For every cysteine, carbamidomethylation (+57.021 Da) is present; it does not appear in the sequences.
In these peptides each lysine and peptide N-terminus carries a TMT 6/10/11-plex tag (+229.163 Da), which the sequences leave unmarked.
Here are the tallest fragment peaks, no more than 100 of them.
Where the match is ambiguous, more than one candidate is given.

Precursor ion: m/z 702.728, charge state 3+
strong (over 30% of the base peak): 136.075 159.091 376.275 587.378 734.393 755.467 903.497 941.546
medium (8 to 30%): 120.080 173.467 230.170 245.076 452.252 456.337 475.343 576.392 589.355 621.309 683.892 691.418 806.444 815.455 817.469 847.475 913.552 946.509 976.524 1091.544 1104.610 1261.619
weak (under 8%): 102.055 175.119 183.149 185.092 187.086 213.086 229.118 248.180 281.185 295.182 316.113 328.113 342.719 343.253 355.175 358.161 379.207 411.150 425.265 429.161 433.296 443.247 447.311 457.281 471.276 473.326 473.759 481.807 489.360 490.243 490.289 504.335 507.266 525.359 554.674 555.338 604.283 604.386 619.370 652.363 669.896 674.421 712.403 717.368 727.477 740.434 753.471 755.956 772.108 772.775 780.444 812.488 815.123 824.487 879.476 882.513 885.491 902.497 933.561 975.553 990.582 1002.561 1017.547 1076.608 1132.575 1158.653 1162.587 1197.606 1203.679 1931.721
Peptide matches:
1. LLMPAWYVPDDTVK | 99%
Elemental formula: C94[13C]8H158N18[15N]2O25S; Theoretical neutral mass: 2105.1637 Da; Intensity explained: 57%; Protein match: Dol-P-Glc:Glc(2)Man(9)GlcNAc(2)-PP-Dol alpha-1,2-glucosyltransferase (CTHT_0037550, G0S7Z5); Protein positions: 541-554; Precursor neutral mass: 2105.162 Da; Order not fixed by the main ion series: P4-A5
Assignments: imm. Y = 136.075, imm. W = 159.091, internal-PD-28 = 185.092, internal-PD = 213.086, tag ion = 230.170, internal-PDD = 328.113, b1 = 343.253, internal-PAW = 355.175, y1 = 376.275, internal-PDDT = 429.161, y6-18(2+) = 443.247, y6(2+) = 452.252, b2 = 456.337, y2 = 475.343, y3 = 576.392, b3 = 587.378, y4 = 691.418, a5 = 727.477, b5 = 755.467, y5 = 806.444, y6-18 = 885.491, y6 = 903.497, a6 = 913.552, b6 = 941.546, y7 = 1002.561, a7 = 1076.608, b7 = 1104.610, b8 = 1203.679
Looks chimeric with: M(+15.99)LVLDEADELLNQGFR, charge 3, m/z 703.37; its peaks: y1 = 175.119, y3 = 379.207, b2 = 490.289, y4 = 507.266, b3 = 589.355, y5 = 621.309, y6 = 734.393, b5 = 817.469, y7 = 847.475, b6 = 946.509, y8 = 976.524, b7 = 1017.547, y9 = 1091.544, b8 = 1132.575, y10 = 1162.587, b9 = 1261.619

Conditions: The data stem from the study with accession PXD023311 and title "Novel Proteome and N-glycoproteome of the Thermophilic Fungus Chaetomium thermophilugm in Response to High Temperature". Organism of origin: Thermochaetoides thermophila. The study asks how the thermophilic fungus Chaetomium thermophilum adapts to high temperature. Mycelia grown for 3 days at the minimum, optimum and maximum growth temperatures (30, 50 and 55 °C) were compared by TMT-labelled quantitative proteomics and HILIC-enriched N-glycoproteomics. Recorded for this sample: strain: CGMCC 3.17990; material: mycelium; medium: CCM medium; time: 3 days growth; temperature: 30, 50 and 55 °C mixed in one TMT set; fraction: 13. enzyme=trypsin. Instrument = Q Exactive Plus; fragmentation = HCD.